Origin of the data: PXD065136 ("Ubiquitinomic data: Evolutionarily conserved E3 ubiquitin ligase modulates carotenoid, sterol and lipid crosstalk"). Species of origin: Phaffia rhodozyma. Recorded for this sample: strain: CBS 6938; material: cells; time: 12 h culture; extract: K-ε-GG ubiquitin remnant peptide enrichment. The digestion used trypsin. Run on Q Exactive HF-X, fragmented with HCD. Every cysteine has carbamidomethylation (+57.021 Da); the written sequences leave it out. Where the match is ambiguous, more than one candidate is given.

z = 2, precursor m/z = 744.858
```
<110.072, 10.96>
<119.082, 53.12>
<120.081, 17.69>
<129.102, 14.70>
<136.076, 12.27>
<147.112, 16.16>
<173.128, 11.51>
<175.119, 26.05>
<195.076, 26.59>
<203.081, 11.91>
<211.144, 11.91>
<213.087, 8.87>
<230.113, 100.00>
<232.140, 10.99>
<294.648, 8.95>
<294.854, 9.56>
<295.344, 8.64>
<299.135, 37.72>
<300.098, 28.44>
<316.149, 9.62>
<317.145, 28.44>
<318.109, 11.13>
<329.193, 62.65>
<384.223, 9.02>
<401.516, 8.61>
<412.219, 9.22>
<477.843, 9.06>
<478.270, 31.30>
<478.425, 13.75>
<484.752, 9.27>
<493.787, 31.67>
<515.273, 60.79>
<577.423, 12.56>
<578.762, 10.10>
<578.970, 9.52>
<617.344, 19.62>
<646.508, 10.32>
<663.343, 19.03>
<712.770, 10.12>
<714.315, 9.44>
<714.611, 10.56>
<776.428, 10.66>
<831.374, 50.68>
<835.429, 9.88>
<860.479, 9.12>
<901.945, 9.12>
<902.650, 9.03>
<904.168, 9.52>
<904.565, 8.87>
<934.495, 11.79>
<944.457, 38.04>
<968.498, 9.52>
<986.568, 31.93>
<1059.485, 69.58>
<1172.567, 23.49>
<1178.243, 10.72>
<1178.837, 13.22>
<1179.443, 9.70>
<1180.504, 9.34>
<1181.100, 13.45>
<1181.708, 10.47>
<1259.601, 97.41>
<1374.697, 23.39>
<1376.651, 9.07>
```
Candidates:
- TQSIDLSNDWPGR 99%
PTMs: none | Chemical formula: C63H97N19O23 | Calculated mass: 1487.7005 Da | Matched intensity: 48% | Cleavages seen: 9 of 12 | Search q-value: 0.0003 | Protein: NADP-dependent flavoprotein reductase (A0A0F7ST72) | Position in protein: 194-206 | Precursor neutral mass: 1487.701 Da
Peak annotations:
175.119 → y1
232.140 → y2
329.193 → y3
515.273 → y4
831.374 → y7
944.457 → y8
1059.485 → y9
1172.567 → y10
1259.601 → y11
230.113 → b2
317.145 → b3
213.087 → b2-NH3
299.135 → b3-H2O
412.219 → b4-H2O
316.149 → SID internal